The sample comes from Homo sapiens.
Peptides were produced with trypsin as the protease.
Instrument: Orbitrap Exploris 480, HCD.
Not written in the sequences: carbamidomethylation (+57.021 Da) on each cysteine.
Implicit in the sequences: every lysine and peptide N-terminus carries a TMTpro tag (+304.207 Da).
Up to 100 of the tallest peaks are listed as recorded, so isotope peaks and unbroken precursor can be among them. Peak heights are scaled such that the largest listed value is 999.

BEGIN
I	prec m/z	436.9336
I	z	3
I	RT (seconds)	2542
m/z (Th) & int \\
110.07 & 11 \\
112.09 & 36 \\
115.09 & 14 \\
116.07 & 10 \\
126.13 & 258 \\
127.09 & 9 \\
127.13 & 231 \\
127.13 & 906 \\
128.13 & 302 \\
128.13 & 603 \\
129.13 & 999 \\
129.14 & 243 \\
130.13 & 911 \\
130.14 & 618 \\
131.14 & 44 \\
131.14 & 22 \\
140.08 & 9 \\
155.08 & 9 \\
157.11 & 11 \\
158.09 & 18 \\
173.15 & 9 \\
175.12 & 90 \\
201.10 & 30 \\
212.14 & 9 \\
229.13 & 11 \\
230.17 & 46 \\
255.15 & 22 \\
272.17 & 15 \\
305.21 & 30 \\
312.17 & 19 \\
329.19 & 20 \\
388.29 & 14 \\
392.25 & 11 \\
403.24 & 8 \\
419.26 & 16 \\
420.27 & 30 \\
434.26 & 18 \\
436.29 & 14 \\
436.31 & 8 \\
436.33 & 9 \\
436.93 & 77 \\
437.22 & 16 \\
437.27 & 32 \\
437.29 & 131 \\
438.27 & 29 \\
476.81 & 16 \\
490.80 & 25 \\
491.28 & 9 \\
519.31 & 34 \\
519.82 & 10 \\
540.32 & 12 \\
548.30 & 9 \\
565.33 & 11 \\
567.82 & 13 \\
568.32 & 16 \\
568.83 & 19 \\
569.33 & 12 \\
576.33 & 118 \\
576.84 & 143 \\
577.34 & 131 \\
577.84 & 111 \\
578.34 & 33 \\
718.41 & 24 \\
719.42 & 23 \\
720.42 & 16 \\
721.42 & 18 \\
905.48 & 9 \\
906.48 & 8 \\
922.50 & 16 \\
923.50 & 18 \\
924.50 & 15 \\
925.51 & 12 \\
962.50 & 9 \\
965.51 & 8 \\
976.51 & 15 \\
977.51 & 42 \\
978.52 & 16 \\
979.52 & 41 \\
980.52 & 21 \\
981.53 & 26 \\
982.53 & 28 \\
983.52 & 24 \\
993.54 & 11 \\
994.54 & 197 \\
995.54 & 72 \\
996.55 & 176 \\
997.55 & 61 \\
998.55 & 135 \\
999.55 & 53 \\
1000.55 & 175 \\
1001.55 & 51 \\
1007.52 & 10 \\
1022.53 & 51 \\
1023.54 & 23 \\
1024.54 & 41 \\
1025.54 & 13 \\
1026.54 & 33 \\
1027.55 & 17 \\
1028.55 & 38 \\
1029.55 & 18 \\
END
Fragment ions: Imm-R-NH3 at 112.09, tag reporter at 126.13, tag reporter at 127.13, tag reporter at 127.13, tag reporter at 128.13, tag reporter at 128.13, tag reporter at 129.13, tag reporter at 129.14, tag reporter at 130.13, tag reporter at 130.14, tag reporter at 131.14, tag reporter at 131.14, y1-H2O at 157.11, y1-NH3 at 158.09, y1 at 175.12, y2-NH3 at 255.15, y2 at 272.17, cleaved tag at 305.21, y3-NH3 at 312.17, y3 at 329.19, b1 at 434.26, precursor^3 at 436.93, precursor^3+i at 437.27, b4^2 at 490.80, b2 at 491.28, b5^2 at 519.31, b5^2+i at 519.82, b3 at 548.30
Best match: EGGKGPR - very likely
PTMs: only the fixed ones
Molecular formula: C44[13C]14H99N13[15N]4O16
Share of listed intensity explained: 68%
Cleavages seen: 6 of 6
Residues whose order the peaks leave open: none